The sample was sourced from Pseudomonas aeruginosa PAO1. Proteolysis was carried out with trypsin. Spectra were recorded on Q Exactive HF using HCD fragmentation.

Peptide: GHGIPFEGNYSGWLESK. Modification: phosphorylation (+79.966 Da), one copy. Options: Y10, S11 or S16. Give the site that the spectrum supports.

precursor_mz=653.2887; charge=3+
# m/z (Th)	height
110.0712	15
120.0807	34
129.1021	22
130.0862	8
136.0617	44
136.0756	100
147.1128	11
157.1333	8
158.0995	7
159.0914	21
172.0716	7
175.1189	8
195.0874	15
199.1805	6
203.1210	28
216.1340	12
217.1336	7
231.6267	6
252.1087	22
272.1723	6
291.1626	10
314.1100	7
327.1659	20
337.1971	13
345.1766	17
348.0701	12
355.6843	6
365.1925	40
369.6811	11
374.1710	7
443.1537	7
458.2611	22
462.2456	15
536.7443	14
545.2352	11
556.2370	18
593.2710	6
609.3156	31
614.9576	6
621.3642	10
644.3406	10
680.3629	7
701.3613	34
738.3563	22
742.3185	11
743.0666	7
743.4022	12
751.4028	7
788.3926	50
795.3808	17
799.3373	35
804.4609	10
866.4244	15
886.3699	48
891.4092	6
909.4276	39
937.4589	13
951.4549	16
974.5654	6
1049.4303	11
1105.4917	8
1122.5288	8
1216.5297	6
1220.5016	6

The peptide is GHGIPFEGNYSGWLES[Phospho]K, with the modification on S16. Take y4 at 556.2370, y5 at 742.3185 and y6 at 799.3373: this evidence fits S16 and not S11. Take y4 at 556.2370, y6 at 799.3373 and y7 at 886.3699: this evidence fits S16 and not Y10.

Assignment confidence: 0.99
Ions assigned:
ion	m/z
Imm-H	110.0712
Imm-F	120.0807
y1-H2O	129.1021
y1-NH3	130.0862
Imm-Y	136.0756
y1	147.1128
Imm-W	159.0914
int(GN)	172.0716
b2	195.0874
y2-H3PO4	216.1340
b5++	231.6267
b3	252.1087
y2	314.1100
a4	337.1971
y3-H3PO4	345.1766
b4	365.1925
b7++	369.6811
int(PFE)	374.1710
y3	443.1537
y4-H3PO4	458.2611
b5	462.2456
b10++	536.7443
int(PFEGN)	545.2352
y4	556.2370
b6	609.3156
y5-H3PO4	644.3406
y6-H3PO4	701.3613
b7	738.3563
y5	742.3185
y7-H3PO4	788.3926
b8	795.3808
y6	799.3373
y7	886.3699
b9-H2O	891.4092
b9	909.4276
y8-H3PO4	951.4549
y8	1049.4303
y10-H3PO4	1122.5288
b12	1216.5297
y10	1220.5016